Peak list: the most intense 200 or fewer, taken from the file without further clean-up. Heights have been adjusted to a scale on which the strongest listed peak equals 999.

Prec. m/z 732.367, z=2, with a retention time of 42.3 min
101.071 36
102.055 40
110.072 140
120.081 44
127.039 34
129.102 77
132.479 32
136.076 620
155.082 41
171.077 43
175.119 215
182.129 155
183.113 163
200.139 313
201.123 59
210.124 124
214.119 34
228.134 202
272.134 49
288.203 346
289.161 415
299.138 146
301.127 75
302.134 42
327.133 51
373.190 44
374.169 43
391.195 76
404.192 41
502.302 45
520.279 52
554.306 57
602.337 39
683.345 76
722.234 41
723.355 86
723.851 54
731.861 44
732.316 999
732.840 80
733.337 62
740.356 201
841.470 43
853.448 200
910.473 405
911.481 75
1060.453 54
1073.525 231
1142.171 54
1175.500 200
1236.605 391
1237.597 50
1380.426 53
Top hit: QVYYGGIEHEIR (99%)
Molecular formula: C66H98N18O20
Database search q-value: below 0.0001
Taxon: Homo sapiens
Peaks accounted for: 136.076 [imm Y], 910.473 [y8], 1236.605 [y10], 288.203 [y2], 200.139 [a2], 1073.525 [y9], 175.119 [y1], 228.134 [b2], 853.448 [y7], 299.138 [internal YY-CO], 110.072 [imm H], 210.124 [b2-H2O], 723.355 [precursor-H2O²⁺], 683.345 [y5], 391.195 [b3], 911.481 [y8 M+1], 554.306 [y4], 723.851 [precursor-H2O²⁺ M+1], 327.133 [internal YY], 373.190 [b3-H2O], 374.169 [b3-NH3], 102.055 [imm E], 101.071 [a1]

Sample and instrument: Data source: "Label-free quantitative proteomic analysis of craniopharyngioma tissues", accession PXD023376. The origin of the sample is Homo sapiens. Sample conditions: material: tumor tissue; clinical group: adamantinomatous craniopharyngioma. The enzyme used for digestion was trypsin. Mass spectrometer Q Exactive Plus, fragmentation HCD.